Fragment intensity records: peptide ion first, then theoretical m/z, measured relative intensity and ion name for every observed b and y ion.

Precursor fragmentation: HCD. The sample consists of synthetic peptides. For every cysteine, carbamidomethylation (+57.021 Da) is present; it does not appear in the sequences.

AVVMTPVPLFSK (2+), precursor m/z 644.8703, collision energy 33
• 147.1128=47 y1
• 171.1128=523 b2
• 234.1448=69 y2
• 270.1812=346 b3
• 381.2133=137 y3
• 394.2393=61 y7²⁺
• 401.2217=46 b4
• 444.7631=26 y8²⁺
• 494.2973=26 y4
• 510.2834=12 y9²⁺
• 591.3501=999 y5
• 690.4185=60 y6
• 787.4713=539 y7
• 888.5189=317 y8
• 1019.5594=215 y9
• 1118.6278=97 y10

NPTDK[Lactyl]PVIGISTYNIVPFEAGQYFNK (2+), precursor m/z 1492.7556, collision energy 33
• 147.1128=231 y1
• 212.1030=549 b2
• 261.1557=204 y2
• 313.1506=734 b3
• 408.2242=309 y3
• 428.1776=266 b4
• 628.2937=400 b5
• 827.4046=266 y7
• 1200.5684=999 y10

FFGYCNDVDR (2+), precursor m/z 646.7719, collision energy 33
• 175.1190=301 y1
• 290.1459=52 y2
• 295.1441=114 b2
• 352.1656=100 b3
• 389.2143=117 y3
• 389.6610=22 y6²⁺
• 471.1927=37 y7²⁺
• 504.2412=41 y4
• 573.2377=13 y9²⁺
• 618.2842=147 y5
• 778.3148=334 y6
• 941.3782=155 y7
• 998.3996=999 y8
• 1145.4680=112 y9

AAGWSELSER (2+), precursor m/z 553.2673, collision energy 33
• 143.0815=229 b2
• 175.1190=907 y1
• 200.1030=144 b3
• 304.1616=82 y2
• 391.1936=129 y3
• 504.2776=213 y4
• 633.3203=208 y5
• 720.3522=999 y6
• 906.4316=65 y7
• 963.4531=433 y8

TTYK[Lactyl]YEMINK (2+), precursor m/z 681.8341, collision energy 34
• 147.1128=999 y1
• 203.1026=378 b2
• 261.1557=695 y2
• 374.2398=525 y3
• 499.2548=107 y7²⁺
• 505.2803=264 y4
• 634.3229=247 y5
• 729.3454=170 b5
• 797.3862=924 y6
• 997.5023=388 y7
• 1160.5657=300 y8

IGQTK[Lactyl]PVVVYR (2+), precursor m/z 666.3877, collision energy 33
• 171.1128=35 b2
• 175.1190=105 y1
• 299.1714=61 b3
• 338.1823=50 y2
• 366.7238=33 y6²⁺
• 400.2191=36 b4
• 437.2507=76 y3
• 466.7818=19 y7²⁺
• 517.3057=8 y8²⁺
• 536.3191=55 y4
• 600.3351=11 b5
• 635.3875=26 y5
• 732.4403=999 y6
• 932.5564=180 y7
• 1033.6040=281 y8
• 1161.6626=16 y9
• 1218.6841=83 y10